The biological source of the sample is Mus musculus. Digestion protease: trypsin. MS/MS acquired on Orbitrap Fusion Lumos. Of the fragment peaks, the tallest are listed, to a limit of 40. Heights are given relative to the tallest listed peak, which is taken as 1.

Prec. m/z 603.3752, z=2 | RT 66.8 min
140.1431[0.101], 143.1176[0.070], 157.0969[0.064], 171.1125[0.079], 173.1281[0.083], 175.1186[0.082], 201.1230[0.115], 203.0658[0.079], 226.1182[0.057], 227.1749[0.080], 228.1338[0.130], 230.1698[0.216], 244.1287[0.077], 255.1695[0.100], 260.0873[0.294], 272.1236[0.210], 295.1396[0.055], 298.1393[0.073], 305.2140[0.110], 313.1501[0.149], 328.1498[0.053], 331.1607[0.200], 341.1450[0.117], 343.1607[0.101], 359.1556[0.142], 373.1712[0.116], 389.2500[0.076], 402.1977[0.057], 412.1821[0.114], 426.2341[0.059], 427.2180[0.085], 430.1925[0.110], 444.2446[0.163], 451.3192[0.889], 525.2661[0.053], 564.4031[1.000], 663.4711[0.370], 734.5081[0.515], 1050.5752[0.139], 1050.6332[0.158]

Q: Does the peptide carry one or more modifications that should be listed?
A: Yes, record a TMTpro tag on K9.

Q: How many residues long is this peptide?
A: A total of 9 residues.

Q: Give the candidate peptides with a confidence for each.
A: LSDGVAVLK[TMTpro]
Chance of being right: 99%

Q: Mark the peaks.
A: 143.12 -> int VA-CO | 157.10 -> int GV | 171.11 -> int VA | 173.13 -> a2 | 201.12 -> b2 | 203.07 -> int SD | 228.13 -> int GVA | 260.09 -> int SDG | 272.12 -> int DGV | 298.14 -> b3-H2O | 305.21 -> whole tag | 343.16 -> int DGVA | 359.16 -> int SDGV | 373.17 -> b4 | 451.32 -> y1 | 525.27 -> b6-H2O | 564.40 -> y2 | 663.47 -> y3 | 734.51 -> y4

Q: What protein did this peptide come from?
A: 60 kDa heat shock protein, mitochondrial (Hspd1, P63038), residues 397 to 405.

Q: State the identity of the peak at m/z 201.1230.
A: The signal at m/z 201.1230 is annotated b2: the first 2 residues (LS), charge 1+.

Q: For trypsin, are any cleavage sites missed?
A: Missed cleavages: none.

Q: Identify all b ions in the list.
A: b2 and b4.